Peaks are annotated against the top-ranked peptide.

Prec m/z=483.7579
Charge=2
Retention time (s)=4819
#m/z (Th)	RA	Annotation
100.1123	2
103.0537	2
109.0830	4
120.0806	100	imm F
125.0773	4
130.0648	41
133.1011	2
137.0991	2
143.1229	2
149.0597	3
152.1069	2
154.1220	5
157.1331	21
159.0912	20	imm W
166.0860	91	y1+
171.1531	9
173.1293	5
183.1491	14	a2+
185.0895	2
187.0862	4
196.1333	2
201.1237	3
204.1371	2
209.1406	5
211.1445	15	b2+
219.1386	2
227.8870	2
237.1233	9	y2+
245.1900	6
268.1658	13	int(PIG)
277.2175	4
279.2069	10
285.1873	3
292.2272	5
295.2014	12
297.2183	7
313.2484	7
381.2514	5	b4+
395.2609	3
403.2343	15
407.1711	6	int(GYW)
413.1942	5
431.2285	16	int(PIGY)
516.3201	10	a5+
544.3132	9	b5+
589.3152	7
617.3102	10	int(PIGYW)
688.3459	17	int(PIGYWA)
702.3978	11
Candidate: IPIGYWAF (confidence 0.98)
Modified residues: none
Chemical formula: C51H67N9O10
Mass error: +0.2 ppm
Share of listed intensity explained: 60%
Bond coverage: 5 of 7
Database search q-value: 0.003
Neutral mass: 965.501 Da
Cleavage: one end was not made by the enzyme

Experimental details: The proteins had been digested by trypsin.